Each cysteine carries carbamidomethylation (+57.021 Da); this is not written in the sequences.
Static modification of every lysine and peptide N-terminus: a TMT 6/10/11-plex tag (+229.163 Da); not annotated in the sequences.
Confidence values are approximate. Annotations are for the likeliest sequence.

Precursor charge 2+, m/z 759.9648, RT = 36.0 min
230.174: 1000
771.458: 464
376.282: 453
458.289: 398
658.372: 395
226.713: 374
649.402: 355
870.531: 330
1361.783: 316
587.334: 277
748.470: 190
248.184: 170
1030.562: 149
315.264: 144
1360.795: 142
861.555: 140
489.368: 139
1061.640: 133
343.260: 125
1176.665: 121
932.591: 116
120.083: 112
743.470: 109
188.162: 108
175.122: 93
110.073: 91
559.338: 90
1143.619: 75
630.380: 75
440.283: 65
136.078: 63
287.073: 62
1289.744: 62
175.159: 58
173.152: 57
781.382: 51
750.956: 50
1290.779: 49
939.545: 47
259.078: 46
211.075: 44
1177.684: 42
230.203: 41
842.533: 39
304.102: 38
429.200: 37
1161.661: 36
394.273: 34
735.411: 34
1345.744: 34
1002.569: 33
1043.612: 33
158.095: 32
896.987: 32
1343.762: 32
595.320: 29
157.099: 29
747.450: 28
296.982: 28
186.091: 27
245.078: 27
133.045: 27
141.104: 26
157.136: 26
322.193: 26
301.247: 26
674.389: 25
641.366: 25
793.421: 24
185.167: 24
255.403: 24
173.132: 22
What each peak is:
imm C(cam)	133.045
whole tag	230.174
int DE	245.078
a1	315.264
b1	343.260
y1	376.282
int DEAL	429.200
b2	458.289
y2	489.368
a3	559.338
b3	587.334
a4	630.380
y3	649.402
b4	658.372
a5	743.470
y4	748.470
precursor-H2O 2+	750.956
b5	771.458
a6	842.533
y5	861.555
b6	870.531
y6	932.591
a7	1002.569
b7	1030.562
y7	1061.640
y8	1176.665
y8 13C	1177.684
Best candidate: LDEALVCLK
Probability: 99%
Other candidates: none
Modifications: only the fixed ones
Calculated mass: 1517.8893 Da
Error: +16.9 ppm
Explained intensity: 66%
Observed mass: 1517.915 Da
Stretches of unproven order: none

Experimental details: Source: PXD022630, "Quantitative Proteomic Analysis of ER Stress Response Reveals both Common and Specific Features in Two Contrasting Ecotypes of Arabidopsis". The sample originates from Arabidopsis thaliana. Recorded for this sample: material: whole seedlings. enzyme=trypsin. For these measurements the instrument was Q Exactive and fragmentation was done by HCD.